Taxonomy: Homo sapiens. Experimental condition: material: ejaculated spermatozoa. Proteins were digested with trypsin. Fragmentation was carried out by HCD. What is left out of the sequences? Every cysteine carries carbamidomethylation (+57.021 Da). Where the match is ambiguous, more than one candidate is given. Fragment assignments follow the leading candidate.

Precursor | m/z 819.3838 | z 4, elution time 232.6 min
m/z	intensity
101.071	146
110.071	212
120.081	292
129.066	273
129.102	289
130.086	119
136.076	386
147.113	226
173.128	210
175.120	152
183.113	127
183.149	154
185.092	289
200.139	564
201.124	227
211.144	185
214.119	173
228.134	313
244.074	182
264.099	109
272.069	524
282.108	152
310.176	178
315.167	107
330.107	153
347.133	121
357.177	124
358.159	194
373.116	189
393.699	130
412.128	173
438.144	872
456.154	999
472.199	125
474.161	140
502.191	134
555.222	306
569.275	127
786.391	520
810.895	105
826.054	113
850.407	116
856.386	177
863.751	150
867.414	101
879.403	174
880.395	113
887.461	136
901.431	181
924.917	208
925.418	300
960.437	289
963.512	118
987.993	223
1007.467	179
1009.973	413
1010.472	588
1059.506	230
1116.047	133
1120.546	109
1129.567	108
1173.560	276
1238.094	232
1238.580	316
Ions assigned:
147.113 → y1 +K
310.176 → y2 +Y
569.275 → y4 +MQ
879.403 → y6 +YF
1007.467 → y7 +Q
1120.546 → y8 +I
856.386 → y13++
924.917 → y14++ +H
960.437 → y15++ +A
1009.973 → y16++ +V
1059.506 → y17++ +V
1116.047 → y18++ +L
1173.560 → y19++ +D
901.431 → y22+++ +NLE
272.069 → b2 +(pyro)-QC
373.116 → b3 +T
474.161 → b4 +T
129.102 → y1-H2O
130.086 → y1-NH3
456.154 → b4-H2O
555.222 → b5-H2O
1238.580 → b11-H2O
244.074 → a2
173.128 → int TV-CO
183.113 → int TV-H2O
200.139 → int NL-CO
201.124 → int TV
214.119 → int VN
228.134 → int NL
315.167 → int TVN
357.177 → int NLE
358.159 → int LED
472.199 → int NLED
101.071 → imm. Q
110.071 → imm. H
120.081 → imm. F
136.076 → imm. Y
925.418 → y14++ M+1
1010.472 → y16++ M+1
Peptide call: (pyro)-QCTTVNLEDLVVAHHEMGHIQYFMQYK
Confidence: high
Modified residues: cyclisation to pyroglutamate on the N-terminus
Chemical formula: C145H216N38O43S3
Calculated mass: 3273.5046 Da
From protein: Angiotensin-converting enzyme (ACE, P12821)
Measured neutral mass: 3273.506 Da